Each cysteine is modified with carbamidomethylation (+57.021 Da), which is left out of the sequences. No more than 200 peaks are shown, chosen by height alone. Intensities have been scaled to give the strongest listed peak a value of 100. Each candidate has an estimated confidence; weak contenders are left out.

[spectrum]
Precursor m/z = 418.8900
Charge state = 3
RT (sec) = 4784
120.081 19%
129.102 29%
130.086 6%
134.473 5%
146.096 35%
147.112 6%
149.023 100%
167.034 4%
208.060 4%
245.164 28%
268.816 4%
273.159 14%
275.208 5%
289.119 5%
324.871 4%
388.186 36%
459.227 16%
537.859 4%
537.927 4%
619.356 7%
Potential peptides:
1) [+26.0157]-VFDAIM[+15.9949]NFKK [high, 90%]
Error: +0.3 ppm
Cleavages seen: 5 of 9
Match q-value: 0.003
Species: Homo sapiens
Measured neutral mass: 1253.648 Da
Stretches of unproven order: V1-F2, I5-F8
Peaks accounted for:
  147.11 y1
  275.21 y2
  273.16 b2
  388.19 b3
  459.23 b4
  129.10 y1-H2O
  130.09 y1-NH3
  619.36 y5-CH4SO
  245.16 a2
  120.08 imm F

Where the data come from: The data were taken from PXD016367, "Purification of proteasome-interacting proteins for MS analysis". Species of origin: Homo sapiens. Sample details: strain: HCT116; material: cells; genotype: PSMD6-EGFP-3xFLAG knock-in (homozygous); treatment: formaldehyde cross-linking 0.2%; extract: anti-FLAG pull-down, FLAG peptide elution. Digestion was done with trypsin. Peptides were fragmented with HCD and the spectra were recorded on Q Exactive.